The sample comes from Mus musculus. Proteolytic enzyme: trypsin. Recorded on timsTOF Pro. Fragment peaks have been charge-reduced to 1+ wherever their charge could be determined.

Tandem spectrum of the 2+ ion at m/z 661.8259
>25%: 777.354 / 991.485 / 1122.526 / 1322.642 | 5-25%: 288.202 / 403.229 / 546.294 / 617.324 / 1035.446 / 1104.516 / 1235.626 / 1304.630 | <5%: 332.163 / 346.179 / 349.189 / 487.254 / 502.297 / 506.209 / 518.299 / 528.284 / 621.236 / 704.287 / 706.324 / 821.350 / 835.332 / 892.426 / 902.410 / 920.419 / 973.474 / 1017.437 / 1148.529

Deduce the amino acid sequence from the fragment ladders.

Precursor m/z 661.8259 at 2+ works out to 1321.637 Da neutral mass.

With water plus a proton (19.018) as the starting point, the y ladder from the C-terminus reads:
y2 288.202: +269.184 = a gap that may be L/I + R (this step gives no order)
y3 403.229: +115.027 = D
y4 502.297: +99.068 = V
y5 617.324: +115.027 = D
y6 777.354: +160.030 = C(+57.02)
y(n) 991.485: +214.131 = a gap that may be L/I + T (this step gives no order)
y(n) 1122.526: +131.041 = M
From the final y ion to the full peptide (MH+): 200.12 = a gap that may be L/I + S, or T + V (this step gives no order)

The b ladder begins at 1.007 (a proton) and is read from the N-terminus:
b(n) 332.163: +331.156 = an unassigned stretch
b(n) 546.294: +214.131 = a gap that may be L/I + T (this step gives no order)
b(n) 706.324: +160.030 = C(+57.02)
b(n) 821.350: +115.026 = D
b(n) 920.419: +99.069 = V
b(n) 1035.446: +115.027 = D
b(n) 1148.529: +113.083 = L/I
Final b -> MH+ less water: 156.10 = R

What the steps support is [200.12 Da]M[214.131 Da]C[Carbamidomethyl]DVDLR; they leave the rest open. Any L could be I.

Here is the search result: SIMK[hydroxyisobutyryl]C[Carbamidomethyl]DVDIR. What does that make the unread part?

SI accounts for the 200.12 gap (calc. 200.116).
K[hydroxyisobutyryl] accounts for the 214.131 gap (calc. 214.132).
Calculated mass 1321.637 Da; observed 1321.637 Da.

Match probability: 0.90
Peak labels: {"y2": 288.202, "b3": 332.163, "internal MK[hydroxyisobutyryl]": 346.179, "y3": 403.229, "y4": 502.297, "internal MK[hydroxyisobutyryl]C[Carbamidomethyl]": 506.209, "a4": 518.299, "b4-H2O": 528.284, "b4": 546.294, "y5": 617.324, "internal MK[hydroxyisobutyryl]C[Carbamidomethyl]D": 621.236, "b5": 706.324, "y6": 777.354, "b6": 821.350, "a7": 892.426, "b7-H2O": 902.410, "b7": 920.419, "y7-H2O": 973.474, "y7": 991.485, "b8-H2O": 1017.437, "b8": 1035.446, "y8-H2O": 1104.516, "y8": 1122.526, "b9": 1148.529, "precursor": 1322.642}